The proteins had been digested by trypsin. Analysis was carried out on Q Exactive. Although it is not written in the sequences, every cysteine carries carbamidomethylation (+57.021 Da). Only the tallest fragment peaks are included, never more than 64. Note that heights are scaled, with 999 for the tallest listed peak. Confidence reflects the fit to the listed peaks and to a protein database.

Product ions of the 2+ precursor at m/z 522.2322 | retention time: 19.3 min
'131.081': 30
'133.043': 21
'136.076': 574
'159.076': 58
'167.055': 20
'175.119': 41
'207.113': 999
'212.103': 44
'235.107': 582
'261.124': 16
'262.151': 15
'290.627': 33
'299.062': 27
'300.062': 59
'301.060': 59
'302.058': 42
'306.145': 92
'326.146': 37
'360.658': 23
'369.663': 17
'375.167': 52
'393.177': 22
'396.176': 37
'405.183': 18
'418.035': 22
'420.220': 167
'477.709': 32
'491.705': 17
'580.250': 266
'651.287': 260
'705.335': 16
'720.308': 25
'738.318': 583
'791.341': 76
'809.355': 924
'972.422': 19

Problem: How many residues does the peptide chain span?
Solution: A total of 10 residues.

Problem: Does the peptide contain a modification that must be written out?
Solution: No reportable modification.

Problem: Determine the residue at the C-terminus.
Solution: R, arginine.

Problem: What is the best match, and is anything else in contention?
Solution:
1) AYASACGTSR, probability 99%

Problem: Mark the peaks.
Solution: 131.081 internal AS-CO | 133.043 immonium C(cam) | 136.076 immonium Y | 159.076 internal AS | 175.119 y1 | 207.113 a2 | 235.107 b2 | 262.151 y2 | 290.627 y5++ | 306.145 b3 | 326.146 y6++ | 360.658 y7-H2O++ | 369.663 y7++ | 375.167 b4-H2O | 393.177 b4 | 396.176 y8-H2O++ | 405.183 y8++ | 420.220 y4 | 477.709 y9-H2O++ | 580.250 y5 | 651.287 y6 | 720.308 y7-H2O | 738.318 y7 | 791.341 y8-H2O | 809.355 y8 | 972.422 y9

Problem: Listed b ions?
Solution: b2, b3 and b4.

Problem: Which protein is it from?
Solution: Biotin-acetyl-CoA-carboxylase ligase (TGVEG_289760, V4ZNA0), residues 801 to 810; number of other genes with the same peptide: 1.

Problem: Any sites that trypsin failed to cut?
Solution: None.

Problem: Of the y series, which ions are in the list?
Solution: y1, y2, y4, y5, y6, y7, y8 and y9.